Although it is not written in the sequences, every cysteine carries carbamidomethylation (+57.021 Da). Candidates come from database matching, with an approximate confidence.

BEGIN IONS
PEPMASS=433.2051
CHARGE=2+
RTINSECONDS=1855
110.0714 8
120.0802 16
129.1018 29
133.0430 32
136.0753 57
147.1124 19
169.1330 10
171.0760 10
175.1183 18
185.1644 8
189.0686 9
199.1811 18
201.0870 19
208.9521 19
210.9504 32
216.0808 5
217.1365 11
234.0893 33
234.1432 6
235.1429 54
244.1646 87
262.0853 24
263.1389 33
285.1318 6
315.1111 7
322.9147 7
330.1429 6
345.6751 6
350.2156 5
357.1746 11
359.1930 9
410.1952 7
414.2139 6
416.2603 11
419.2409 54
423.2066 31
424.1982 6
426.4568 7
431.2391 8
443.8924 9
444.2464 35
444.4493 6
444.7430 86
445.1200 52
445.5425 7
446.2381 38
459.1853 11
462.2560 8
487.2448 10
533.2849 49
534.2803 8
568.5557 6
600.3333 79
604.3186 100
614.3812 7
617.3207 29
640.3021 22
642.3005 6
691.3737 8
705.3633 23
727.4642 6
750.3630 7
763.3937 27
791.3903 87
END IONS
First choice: CTANPFR - almost certain, 98%
Elemental formula: C36H56N12O11S
Precursor mass error: +5.1 ppm
Termini: one end was not made by the enzyme
Explained peaks:
  120.0802 immonium F
  133.0430 a1
  175.1183 y1
  234.0893 a2
  262.0853 b2
  315.1111 b3-H2O
  419.2409 y3
  424.1982 prec-H2O^2
  533.2849 y4
  604.3186 y5
  705.3633 y6

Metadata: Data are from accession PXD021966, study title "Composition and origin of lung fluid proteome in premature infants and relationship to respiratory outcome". Taxonomy: Homo sapiens. Experimental condition: material: tracheal aspirate; clinical group: intubated premature infant with lung injury. enzyme=trypsin. Mass spectrometer: Q Exactive. Fragmentation method: HCD.